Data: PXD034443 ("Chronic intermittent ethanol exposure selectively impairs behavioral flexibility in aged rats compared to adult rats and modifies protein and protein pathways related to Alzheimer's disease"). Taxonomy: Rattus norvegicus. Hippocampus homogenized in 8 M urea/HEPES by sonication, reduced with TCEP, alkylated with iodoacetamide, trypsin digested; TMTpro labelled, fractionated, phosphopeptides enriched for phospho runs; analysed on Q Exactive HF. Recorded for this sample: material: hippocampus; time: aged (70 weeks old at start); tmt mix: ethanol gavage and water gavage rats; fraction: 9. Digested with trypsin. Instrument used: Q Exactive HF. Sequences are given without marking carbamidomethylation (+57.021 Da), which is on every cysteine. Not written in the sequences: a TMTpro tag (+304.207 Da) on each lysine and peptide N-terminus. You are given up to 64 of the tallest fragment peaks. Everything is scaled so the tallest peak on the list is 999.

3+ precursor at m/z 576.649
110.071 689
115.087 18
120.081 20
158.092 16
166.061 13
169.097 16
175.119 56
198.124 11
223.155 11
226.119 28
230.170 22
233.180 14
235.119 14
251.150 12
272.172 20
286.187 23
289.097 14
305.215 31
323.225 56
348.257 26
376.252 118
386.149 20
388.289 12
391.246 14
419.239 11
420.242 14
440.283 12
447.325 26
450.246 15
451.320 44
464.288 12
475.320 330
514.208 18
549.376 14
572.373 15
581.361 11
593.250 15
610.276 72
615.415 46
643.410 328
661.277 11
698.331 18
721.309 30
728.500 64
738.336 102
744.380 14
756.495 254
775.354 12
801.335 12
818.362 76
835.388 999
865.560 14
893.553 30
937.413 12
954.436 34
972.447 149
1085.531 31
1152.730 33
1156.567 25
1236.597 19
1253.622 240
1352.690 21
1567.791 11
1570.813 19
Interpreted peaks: 175.119 is y1; 450.246 is y3; 610.276 is y4; 738.336 is y5; 835.388 is y6; 972.447 is y7; 1085.531 is y8; 1156.567 is y9; 1253.622 is y10; 1352.690 is y11; 376.252 is b1; 475.320 is b2; 572.373 is b3; 643.410 is b4; 756.495 is b5; 893.553 is b6; 158.092 is y1-NH3; 593.250 is y4-NH3; 721.309 is y5-NH3; 818.362 is y6-NH3; 1236.597 is y10-NH3; 348.257 is a1; 447.325 is a2; 615.415 is a4; 728.500 is a5; 865.560 is a6; 169.097 is int PA; 198.124 is int PQ-CO; 223.155 is int LH-CO; 226.119 is int PQ; 235.119 is int HP; 251.150 is int LH; 289.097 is int QC; 386.149 is int PQC; 419.239 is int PALH; 514.208 is int PQCQ; 661.277 is int PQCQF; 110.071 is immonium H; 120.081 is immonium F; 305.215 is cleaved tag
Top candidate: AVPALHPQCQFR
Estimated confidence: high, 99%
Elemental formula: C71[13C]7H123N21[15N]2O19S
Calculated mass: 1726.9262 Da
Explained intensity: 90%
Measured neutral mass: 1726.925 Da
Stretches of unproven order: Q10-F11